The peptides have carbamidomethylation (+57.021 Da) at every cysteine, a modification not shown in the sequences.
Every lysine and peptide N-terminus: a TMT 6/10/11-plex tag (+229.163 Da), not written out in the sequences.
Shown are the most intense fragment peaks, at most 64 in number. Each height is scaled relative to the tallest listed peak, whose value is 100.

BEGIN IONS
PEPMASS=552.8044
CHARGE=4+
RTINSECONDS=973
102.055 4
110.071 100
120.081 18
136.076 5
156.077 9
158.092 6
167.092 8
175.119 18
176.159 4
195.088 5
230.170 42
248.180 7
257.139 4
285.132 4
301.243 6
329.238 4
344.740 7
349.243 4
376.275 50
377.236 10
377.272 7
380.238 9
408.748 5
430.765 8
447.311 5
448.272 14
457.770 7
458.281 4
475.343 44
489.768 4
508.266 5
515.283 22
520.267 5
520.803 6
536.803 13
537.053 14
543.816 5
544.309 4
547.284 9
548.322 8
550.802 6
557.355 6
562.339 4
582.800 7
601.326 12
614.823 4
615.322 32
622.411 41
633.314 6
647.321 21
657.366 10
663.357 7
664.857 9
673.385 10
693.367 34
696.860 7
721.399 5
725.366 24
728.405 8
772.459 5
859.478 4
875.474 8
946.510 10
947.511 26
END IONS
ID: EKM(+15.99)DDAEVGHFVK
Conf.: 0.99
Mods: oxidation on M3 | Molecular formula: C89[13C]12H161N20[15N]3O29S | Bonds covered: 9 of 12 | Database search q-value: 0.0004 | Source protein: Enoyl-CoA hydratase domain containing 2 (ECHDC2, F1NSS6) | Position in protein: 94-106 | Precursor neutral mass: 2207.188 Da
Peak labels: 102.055 Imm-E | 110.071 Imm-H | 120.081 Imm-F | 167.092 int(GH-CO) | 195.088 int(GH) | 230.170 tag ion | 257.139 int(HF-CO) | 285.132 int(HF) | 376.275 y1 | 380.238 y4(2+) | 408.748 y5(2+) | 458.281 y6(2+) | 475.343 y2 | 489.768 b4(2+) | 536.803 precursor-CH4SO(4+) | 537.053 precursor-CH4SO(4+)+i | 547.284 b5(2+) | 582.800 b6(2+) | 622.411 y3 | 647.321 b7(2+) | 696.860 b8(2+) | 725.366 b9(2+)

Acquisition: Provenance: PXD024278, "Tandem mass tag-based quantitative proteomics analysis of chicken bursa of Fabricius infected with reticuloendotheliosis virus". Sample from Gallus gallus. Proteins were digested with trypsin. The spectra come from Q Exactive Plus, and fragmentation was by HCD.